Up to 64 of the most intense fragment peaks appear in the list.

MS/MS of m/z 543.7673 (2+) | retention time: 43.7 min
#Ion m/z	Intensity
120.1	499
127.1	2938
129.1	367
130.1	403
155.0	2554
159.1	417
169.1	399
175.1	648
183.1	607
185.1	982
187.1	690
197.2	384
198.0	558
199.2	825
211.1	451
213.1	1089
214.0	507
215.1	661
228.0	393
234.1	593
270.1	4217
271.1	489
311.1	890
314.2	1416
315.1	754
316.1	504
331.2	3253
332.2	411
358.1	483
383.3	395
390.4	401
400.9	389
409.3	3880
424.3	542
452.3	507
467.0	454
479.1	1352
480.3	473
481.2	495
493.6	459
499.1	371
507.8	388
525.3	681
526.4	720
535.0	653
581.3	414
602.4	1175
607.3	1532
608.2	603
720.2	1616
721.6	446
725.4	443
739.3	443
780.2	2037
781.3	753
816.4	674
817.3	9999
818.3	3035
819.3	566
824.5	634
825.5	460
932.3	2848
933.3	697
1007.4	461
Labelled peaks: 185.1 y1, 479.1 y3, 607.3 y4, 720.2 y5, 817.3 y6, 409.3 y6^2+, 932.3 y7, 155.0 b2, 270.1 b3, 127.1 a2, 818.3 y6 iso1, 933.3 y7 iso1
Candidate peptides:
- GPDPLQYMR(+10.01) (secure)
Elemental formula: C41[13C]6H73N9[15N]4O14S
Monoisotopic mass: 1085.5203 Da
Bonds covered: 6 of 8
Measured neutral mass: 1085.520 Da
Stretches of unproven order: G1-P2, Y7-M8

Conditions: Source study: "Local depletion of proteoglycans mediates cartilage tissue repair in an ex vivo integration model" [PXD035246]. Organism: Sus scrofa domesticus. Explants homogenized in Tris with inhibitors, reduced with DTT, alkylated with iodoacetamide, GuHCl resuspension, trypsin digestion, C18 SPE; nanoLC on 50 cm EASY-Spray C18, 60 min gradient, Orbitrap Fusion Lumos DDA with CID ion-trap MS2. Conditions of this sample: material: articular cartilage explant; medium: SILAC DMEM with 10% dialyzed FBS, heavy arginine and lysine. The protease used was trypsin. MS/MS on Orbitrap Fusion Lumos, fragmentation by HCD. The fragment scans are low resolution (about ±0.5 m/z).